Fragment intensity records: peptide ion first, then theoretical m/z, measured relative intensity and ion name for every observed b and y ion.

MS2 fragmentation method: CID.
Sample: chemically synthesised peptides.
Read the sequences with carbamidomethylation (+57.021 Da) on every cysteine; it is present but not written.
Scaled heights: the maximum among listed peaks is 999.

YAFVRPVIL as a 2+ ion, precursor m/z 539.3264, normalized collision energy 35
(235.108,230) "b2"
(245.186,70) "y2"
(382.176,130) "b3"
(417.237,50) "b7 2+"
(422.276,60) "y7 2+"
(441.307,150) "y4"
(473.779,999) "b8 2+"
(481.245,90) "b4"
(597.408,240) "y5"
(637.346,190) "b5"
(696.477,240) "y6"
(833.467,200) "b7"
(843.545,619) "y7"
(914.582,40) "y8"
(946.551,220) "b8"

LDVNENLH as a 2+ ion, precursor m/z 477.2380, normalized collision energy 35
(156.077,60) "y1"
(229.118,470) "b2"
(269.161,20) "y2"
(313.648,10) "y5 2+"
(328.187,140) "b3"
(363.182,260) "y6 2+"
(383.204,210) "y3"
(420.696,30) "y7 2+"
(442.230,100) "b4"
(512.246,190) "y4"
(571.272,40) "b5"
(626.289,599) "y5"
(685.315,20) "b6"
(725.358,999) "y6"
(798.399,30) "b7"
(840.385,190) "y7"

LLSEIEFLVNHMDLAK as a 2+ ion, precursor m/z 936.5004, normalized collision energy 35
(314.207,20) "b3"
(331.234,130) "y3"
(443.250,110) "b4"
(446.261,140) "y4"
(556.334,70) "b5"
(577.301,170) "y5"
(594.316,40) "y10 2+"
(648.353,30) "b11 2+"
(658.837,50) "y11 2+"
(685.377,110) "b6"
(713.874,20) "b12 2+"
(714.360,300) "y6"
(715.379,260) "y12 2+"
(771.387,170) "b13 2+"
(779.900,110) "y13 2+"
(823.416,759) "y14 2+"
(827.929,20) "b14 2+"
(828.403,999) "y7"
(832.445,210) "b7"
(863.448,40) "b15 2+"
(879.958,160) "y15 2+"
(927.472,969) "y8"
(945.529,60) "b8"
(1040.556,589) "y9"
(1044.598,130) "b9"
(1158.641,40) "b10"
(1187.624,689) "y10"
(1295.699,140) "b11"
(1316.667,689) "y11"
(1426.740,140) "b12"
(1429.751,170) "y12"
(1541.767,270) "b13"
(1558.793,30) "y13"
(1645.825,70) "y14"
(1654.851,160) "b14"
(1725.888,200) "b15"

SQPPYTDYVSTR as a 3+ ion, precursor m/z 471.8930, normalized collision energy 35
(175.119,91) "y1"
(216.098,227) "b2"
(313.151,91) "b3"
(363.199,545) "y3"
(421.206,91) "y7 2+"
(462.267,999) "y4"
(573.267,91) "b5"
(599.791,590) "y10 2+"
(625.330,91) "y5"
(674.314,45) "b6"
(789.341,318) "b7"
(952.405,182) "b8"

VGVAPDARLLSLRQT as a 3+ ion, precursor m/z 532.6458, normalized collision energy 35
(248.124,10) "y2"
(256.166,70) "b3"
(327.203,100) "b4"
(424.255,90) "b5"
(440.256,20) "b9 2+"
(496.798,50) "b10 2+"
(517.309,20) "y4"
(586.841,20) "y10 2+"
(604.341,40) "y5"
(635.367,999) "y11 2+"
(670.886,509) "y12 2+"
(674.907,70) "b13 2+"
(717.425,10) "y6"
(720.420,250) "y13 2+"
(738.936,80) "b14 2+"
(748.931,170) "y14 2+"

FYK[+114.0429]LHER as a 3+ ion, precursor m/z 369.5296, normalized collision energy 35
(175.119,30) "y1"
(221.114,50) "y3 2+"
(277.656,60) "y4 2+"
(304.162,80) "y2"
(311.139,100) "b2"
(333.684,10) "b4 2+"
(398.725,999) "y5 2+"
(402.214,20) "b5 2+"
(441.220,120) "y3"
(466.735,20) "b6 2+"
(480.257,669) "y6 2+"
(553.277,20) "b3"
(554.305,70) "y4"

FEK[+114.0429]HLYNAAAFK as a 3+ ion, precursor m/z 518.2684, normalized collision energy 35
(147.113,20) "y1"
(260.132,40) "b3 2+"
(277.118,240) "b2"
(294.181,130) "y2"
(311.171,30) "y6 2+"
(328.661,230) "b4 2+"
(365.218,120) "y3"
(385.203,310) "b5 2+"
(392.703,50) "y7 2+"
(436.255,280) "y4"
(449.245,220) "y8 2+"
(466.735,490) "b6 2+"
(507.293,420) "y5"
(523.756,20) "b7 2+"
(559.275,220) "b8 2+"
(594.793,220) "b9 2+"
(621.336,999) "y6"
(630.312,529) "b10 2+"
(638.844,769) "y10 2+"
(656.315,549) "b4"
(703.365,130) "y11 2+"
(703.846,360) "b11 2+"
(769.399,110) "b5"
(784.399,709) "y7"
(897.483,100) "y8"
(932.462,30) "b6"
(1034.542,20) "y9"
(1259.617,10) "b10"

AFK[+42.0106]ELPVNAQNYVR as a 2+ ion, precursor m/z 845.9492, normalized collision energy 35
(274.187,20) "y2"
(389.218,80) "b3"
(437.251,50) "y3"
(518.261,100) "b4"
(551.294,60) "y4"
(631.345,300) "b5"
(679.352,80) "y5"
(709.359,40) "b12 2+"
(728.398,20) "b6"
(736.896,100) "y12 2+"
(750.389,60) "y6"
(810.431,10) "y13 2+"
(827.466,110) "b7"
(864.432,120) "y7"
(941.509,20) "b8"
(963.501,10) "y8"
(1012.546,40) "b9"
(1060.553,999) "y9"
(1140.605,30) "b10"
(1173.637,150) "y10"
(1254.648,40) "b11"
(1302.680,110) "y11"
(1417.711,30) "b12"
(1516.779,80) "b13"

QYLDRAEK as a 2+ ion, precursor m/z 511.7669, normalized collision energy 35
(438.714,30) "b7 2+"
(503.294,999) "y4"
(731.405,20) "y6"
(876.421,10) "b7"

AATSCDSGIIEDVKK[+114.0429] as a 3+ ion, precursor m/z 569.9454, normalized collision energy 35
(244.129,110) "b3"
(261.156,120) "y1"
(302.177,20) "y4 2+"
(331.161,10) "b4"
(366.698,130) "y5 2+"
(389.251,150) "y2"
(423.240,829) "y6 2+"
(479.782,320) "y7 2+"
(488.319,210) "y3"
(491.192,20) "b5"
(508.293,40) "y8 2+"
(551.809,230) "y9 2+"
(603.346,529) "y4"
(606.219,20) "b6"
(609.322,80) "y10 2+"
(689.338,240) "y11 2+"
(724.340,30) "b14 2+"
(732.389,999) "y5"
(750.272,60) "b8"
(783.377,629) "y13 2+"
(818.896,30) "y14 2+"
(845.473,779) "y6"
(863.356,170) "b9"
(958.557,130) "y7"
(976.440,40) "b10"
(1220.510,20) "b12"